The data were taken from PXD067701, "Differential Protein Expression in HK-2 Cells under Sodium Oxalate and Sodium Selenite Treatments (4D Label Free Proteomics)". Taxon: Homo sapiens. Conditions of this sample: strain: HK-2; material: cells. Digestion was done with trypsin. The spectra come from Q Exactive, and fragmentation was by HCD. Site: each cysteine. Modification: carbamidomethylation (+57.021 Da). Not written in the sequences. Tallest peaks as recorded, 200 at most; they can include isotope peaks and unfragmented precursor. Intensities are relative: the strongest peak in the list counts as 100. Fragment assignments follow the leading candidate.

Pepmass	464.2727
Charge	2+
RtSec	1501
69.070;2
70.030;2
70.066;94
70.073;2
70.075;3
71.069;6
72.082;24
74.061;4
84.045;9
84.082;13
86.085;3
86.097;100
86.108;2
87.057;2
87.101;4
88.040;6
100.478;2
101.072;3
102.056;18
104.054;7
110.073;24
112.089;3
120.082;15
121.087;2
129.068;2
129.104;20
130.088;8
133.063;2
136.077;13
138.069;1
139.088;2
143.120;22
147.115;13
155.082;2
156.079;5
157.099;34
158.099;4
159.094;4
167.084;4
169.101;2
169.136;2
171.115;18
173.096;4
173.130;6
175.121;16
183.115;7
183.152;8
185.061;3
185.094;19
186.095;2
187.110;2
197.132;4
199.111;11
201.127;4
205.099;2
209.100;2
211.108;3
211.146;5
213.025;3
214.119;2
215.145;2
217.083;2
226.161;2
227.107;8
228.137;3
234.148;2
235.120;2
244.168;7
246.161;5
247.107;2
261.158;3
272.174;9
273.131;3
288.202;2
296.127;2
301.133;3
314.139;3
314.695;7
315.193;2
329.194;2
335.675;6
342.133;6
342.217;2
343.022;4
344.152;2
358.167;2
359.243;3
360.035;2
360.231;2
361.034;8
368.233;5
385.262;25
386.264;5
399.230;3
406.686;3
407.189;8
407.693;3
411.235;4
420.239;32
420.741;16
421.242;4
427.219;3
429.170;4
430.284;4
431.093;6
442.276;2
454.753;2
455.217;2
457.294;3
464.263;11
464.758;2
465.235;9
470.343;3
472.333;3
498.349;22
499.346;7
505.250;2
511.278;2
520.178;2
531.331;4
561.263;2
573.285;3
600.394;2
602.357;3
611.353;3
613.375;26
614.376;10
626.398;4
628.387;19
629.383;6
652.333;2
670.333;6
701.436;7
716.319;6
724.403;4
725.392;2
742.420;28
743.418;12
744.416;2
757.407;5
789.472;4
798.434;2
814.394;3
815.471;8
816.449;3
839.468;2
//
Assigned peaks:
- L/I immonium, 86.097
- P immonium, 70.066
- a2, 143.120
- y6, 628.387
- b2, 171.115
- E immonium, 102.056
- y1, 175.121
- E-H2O immonium, 84.045
- y6^2+, 314.695
- P immonium isotope, 71.069
- y2, 246.161
- y5, 531.331
- L/I immonium isotope, 87.101
- T immonium, 74.061
- y4, 430.284
- y3, 359.243
- R-NH3 immonium, 112.089
- y6-NH3, 611.353
- y3-NH3, 342.217
Peptide: GLEPTALAR - very likely
Precursor error: +13.3 ppm
Intensity explained: 31%
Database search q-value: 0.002
Protein: Immunity-related GTPase family Q protein (IRGQ, Q8WZA9)
Position in protein: 521-529
Protein's organism: Homo sapiens
Measured neutral mass: 926.531 Da